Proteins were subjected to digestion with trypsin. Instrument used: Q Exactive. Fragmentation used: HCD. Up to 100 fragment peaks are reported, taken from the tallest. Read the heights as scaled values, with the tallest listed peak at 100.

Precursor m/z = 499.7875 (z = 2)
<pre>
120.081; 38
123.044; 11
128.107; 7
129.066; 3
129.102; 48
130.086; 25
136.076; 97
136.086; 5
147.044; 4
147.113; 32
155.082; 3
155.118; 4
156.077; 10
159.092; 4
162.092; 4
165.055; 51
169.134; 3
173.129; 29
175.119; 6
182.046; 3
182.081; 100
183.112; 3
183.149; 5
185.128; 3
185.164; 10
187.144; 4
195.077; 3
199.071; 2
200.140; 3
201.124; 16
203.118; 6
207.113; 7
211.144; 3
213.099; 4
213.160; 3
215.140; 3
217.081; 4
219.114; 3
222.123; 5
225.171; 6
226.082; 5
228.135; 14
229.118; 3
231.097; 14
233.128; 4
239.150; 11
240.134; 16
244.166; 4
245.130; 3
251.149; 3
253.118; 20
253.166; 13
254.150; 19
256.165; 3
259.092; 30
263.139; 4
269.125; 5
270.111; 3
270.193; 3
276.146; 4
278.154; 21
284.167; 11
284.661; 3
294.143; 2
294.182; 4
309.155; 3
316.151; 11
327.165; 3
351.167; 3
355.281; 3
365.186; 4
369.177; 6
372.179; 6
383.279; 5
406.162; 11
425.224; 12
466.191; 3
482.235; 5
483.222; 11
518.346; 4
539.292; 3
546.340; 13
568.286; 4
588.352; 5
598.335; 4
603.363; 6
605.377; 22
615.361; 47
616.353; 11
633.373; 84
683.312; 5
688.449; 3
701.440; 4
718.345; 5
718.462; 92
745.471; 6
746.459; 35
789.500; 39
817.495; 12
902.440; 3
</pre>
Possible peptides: {"RILYSIAY": 0.98}
PTMs: none
Calculated mass: 997.5597 Da
Error: +0.8 ppm
Bonds covered: 6 of 7
Observed mass: 997.560 Da
Termini: one end was not made by the enzyme
Assigned peaks: 182.08 y1 +Y, 253.12 y2 +A, 270.19 b2 +RI, 383.28 b3 +L, 546.34 b4 +Y, 633.37 b5 +S, 746.46 b6 +I, 817.50 b7 +A, 253.17 b2-17, 615.36 b5-18, 355.28 a3, 518.35 a4, 605.38 a5, 718.46 a6, 789.50 a7, 136.08 imm(Y)